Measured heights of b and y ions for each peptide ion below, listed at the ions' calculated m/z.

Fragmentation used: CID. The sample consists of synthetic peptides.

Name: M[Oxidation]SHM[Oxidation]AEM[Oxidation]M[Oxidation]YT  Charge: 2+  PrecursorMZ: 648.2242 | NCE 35
283.129 5 y2
360.128 1 b6++
372.134 1 b3
430.164 2 y3
433.646 1 b7++
507.163 26 b8++
519.169 4 b4
531.190 2 y8++
574.706 43 y9++
577.200 11 y4
588.695 100 b9++
590.206 7 b5
706.242 1 y5
719.249 9 b6
777.279 1 y6
866.284 8 b7
924.315 1 y7
1013.320 14 b8
1061.374 1 y8
1148.406 1 y9
1176.383 1 b9

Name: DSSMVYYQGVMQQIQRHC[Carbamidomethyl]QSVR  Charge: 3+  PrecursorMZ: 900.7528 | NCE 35
274.187 1 y2
290.098 1 b3
325.158 1 y5++
361.219 1 y3
421.139 1 b4
471.738 1 y7++
489.278 1 y4
520.207 3 b5
535.767 1 y8++
592.309 2 y9++
649.309 1 y5
656.339 3 y10++
683.271 2 b6
720.368 5 y11++
785.888 9 y12++
786.368 10 y6
835.422 4 y13++
846.334 3 b7
863.933 32 y14++
927.962 21 y15++
942.469 2 y7
974.392 1 b8
1009.494 47 y16++
1026.475 1 b17++
1031.414 1 b9
1070.527 1 y8
1091.026 100 y17++
1106.490 1 b18++
1130.482 2 b10
1140.560 34 y18++
1183.611 1 y9
1206.080 7 y19++
1214.036 1 b20++
1249.596 3 y20++
1261.523 1 b11
1263.570 2 b21++
1293.112 1 y21++
1311.670 1 y10
1389.581 1 b12
1439.728 1 y11
1517.640 1 b13
1570.769 1 y12
1630.724 1 b14
1669.837 1 y13
1758.783 1 b15
1854.917 1 y15

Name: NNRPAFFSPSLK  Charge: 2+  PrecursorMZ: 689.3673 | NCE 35
229.093 2 b2
260.197 9 y2
347.229 5 y3
385.194 24 b3
413.229 1 y7++
424.214 3 b7++
444.282 51 y4
467.730 6 b8++
482.247 2 b4
497.274 3 y9++
516.257 6 b9++
531.314 24 y5
553.284 12 b5
559.773 8 b10++
575.324 7 y10++
616.315 6 b11++
632.346 10 y11++
678.382 10 y6
700.353 15 b6
825.451 8 y7
847.421 48 b7
896.488 2 y8
934.453 100 b8
993.540 56 y9
1031.506 3 b9
1118.538 27 b10
1149.641 2 y10
1231.622 49 b11
1263.684 1 y11

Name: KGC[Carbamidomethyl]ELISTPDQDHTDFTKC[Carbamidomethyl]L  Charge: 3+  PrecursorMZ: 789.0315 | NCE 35
292.133 19 y2
346.154 1 b3
351.186 1 b6++
392.189 1 y6++
420.228 7 y3
442.713 1 y7++
445.226 1 b8++
475.197 2 b4
493.752 1 b9++
511.242 12 y8++
521.275 3 y4
551.266 1 b10++
568.756 1 y9++
588.281 8 b5
632.785 13 y10++
668.344 18 y5
690.298 2 y11++
701.365 26 b6
738.825 15 y12++
741.338 10 b13++
783.371 4 y6
832.865 6 y14++
849.375 30 b15++
884.418 10 y7
889.407 26 y15++
889.445 26 b8
922.910 13 b16++
973.433 16 b17++
986.498 2 b9
1010.470 3 y17++
1021.477 8 y8
1037.481 100 b18++
1090.485 3 y18++
1101.525 20 b10
1117.496 3 b19++
1118.996 18 y19++
1136.504 3 y9
1229.583 3 b11
1264.563 1 y10
1344.610 10 b12
1379.590 1 y11
1476.642 5 y12
1481.669 1 b13
1577.690 1 y13
1582.717 1 b14
1697.744 1 b15
1844.812 1 b16

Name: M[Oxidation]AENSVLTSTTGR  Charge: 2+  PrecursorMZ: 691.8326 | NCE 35
219.080 6 b2
232.140 4 y2
333.188 9 y3
348.122 12 b3
368.203 1 y7++
434.236 22 y4
461.254 1 y9++
462.165 9 b4
518.275 1 y10++
521.268 54 y5
549.197 15 b5
582.796 1 y11++
622.315 70 y6
648.266 25 b6
735.400 100 y7
761.350 15 b7
834.468 29 y8
862.398 15 b8
921.500 22 y9
949.430 6 b9
1035.543 40 y10
1050.477 2 b10
1151.525 3 b11
1164.585 15 y11
1208.546 1 b12
1235.623 2 y12